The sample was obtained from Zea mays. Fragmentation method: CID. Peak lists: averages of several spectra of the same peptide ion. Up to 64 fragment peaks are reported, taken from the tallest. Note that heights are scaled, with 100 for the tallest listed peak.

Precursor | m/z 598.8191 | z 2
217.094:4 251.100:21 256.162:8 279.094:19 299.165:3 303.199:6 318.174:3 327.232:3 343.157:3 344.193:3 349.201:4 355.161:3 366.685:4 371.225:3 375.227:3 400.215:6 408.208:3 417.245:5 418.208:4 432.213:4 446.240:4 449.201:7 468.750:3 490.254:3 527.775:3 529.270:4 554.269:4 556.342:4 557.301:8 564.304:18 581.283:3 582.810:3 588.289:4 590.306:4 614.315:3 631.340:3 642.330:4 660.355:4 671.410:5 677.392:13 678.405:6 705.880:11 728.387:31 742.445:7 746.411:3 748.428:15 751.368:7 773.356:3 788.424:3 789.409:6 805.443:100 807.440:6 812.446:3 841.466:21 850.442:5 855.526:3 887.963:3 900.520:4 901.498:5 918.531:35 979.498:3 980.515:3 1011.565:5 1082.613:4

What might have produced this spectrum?
DYIGAIFNGVK
ID confidence: 99%
Could also be: none found

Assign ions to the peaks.
y8 (805.443) | y9 (918.531) | a2 (251.100) | b2 (279.094) | y5 (564.304) | y7 (748.428) | y6 (677.392) | b4 (449.201) | y6 isotope (678.405) | y3 (303.199) | y4-NH3 (400.215) | y4 (417.245) | y9-NH3 (901.498) | internal-IFNG (432.213) | internal-AIFN (446.240) | y6-NH3 (660.355) | internal-FNGV (418.208) | precursor-NH3 2+ (590.306) | y8-NH3 (788.424)

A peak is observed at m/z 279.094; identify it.
m/z 279.094, ion b2, the first 2 residues (DY), charge 1+.

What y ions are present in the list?
y3, y4, y5, y6, y7, y8 and y9.